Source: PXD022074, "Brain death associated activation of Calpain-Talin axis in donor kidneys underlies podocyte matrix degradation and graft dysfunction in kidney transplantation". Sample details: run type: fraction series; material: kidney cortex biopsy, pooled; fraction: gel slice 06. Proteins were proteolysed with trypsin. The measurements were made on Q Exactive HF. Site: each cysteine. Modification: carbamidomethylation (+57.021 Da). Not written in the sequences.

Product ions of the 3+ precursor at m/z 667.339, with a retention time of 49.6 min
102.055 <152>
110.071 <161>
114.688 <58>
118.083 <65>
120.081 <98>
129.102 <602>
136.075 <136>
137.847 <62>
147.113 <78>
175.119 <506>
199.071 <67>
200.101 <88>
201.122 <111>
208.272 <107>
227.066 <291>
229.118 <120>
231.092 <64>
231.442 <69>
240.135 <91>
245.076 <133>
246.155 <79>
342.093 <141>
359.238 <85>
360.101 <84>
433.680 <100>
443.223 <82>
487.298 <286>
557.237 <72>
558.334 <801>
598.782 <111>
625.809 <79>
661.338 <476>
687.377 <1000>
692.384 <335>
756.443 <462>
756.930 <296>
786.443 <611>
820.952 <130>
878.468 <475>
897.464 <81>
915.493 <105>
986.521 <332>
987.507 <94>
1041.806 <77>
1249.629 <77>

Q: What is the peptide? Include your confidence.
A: EDDEKRIQAEVEAQLAR, confident

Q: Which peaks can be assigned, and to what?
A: 175.119: y1; 246.155: y2; 359.238: y3; 487.298: y4; 558.334: y5; 687.377: y6; 786.443: y7; 915.493: y8; 986.521: y9; 692.384: y12^2; 756.443: y13^2; 820.952: y14^2; 878.468: y15^2; 245.076: b2; 360.101: b3; 897.464: y8-18; 227.066: b2-18; 342.093: b3-18; 598.782: b10-18^2; 102.055: a1; 661.338: parent-18^3; 200.101: int QA; 201.122: int EV-28; 229.118: int EV

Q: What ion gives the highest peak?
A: m/z 687.377, ion y6, the last 6 residues (EAQLAR), charge 1+.

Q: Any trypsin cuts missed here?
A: 2 left uncut: after K5 and R6.

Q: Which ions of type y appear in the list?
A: y1, y2, y3, y4, y5, y6, y7, y8, y9, y12, y13, y14 and y15.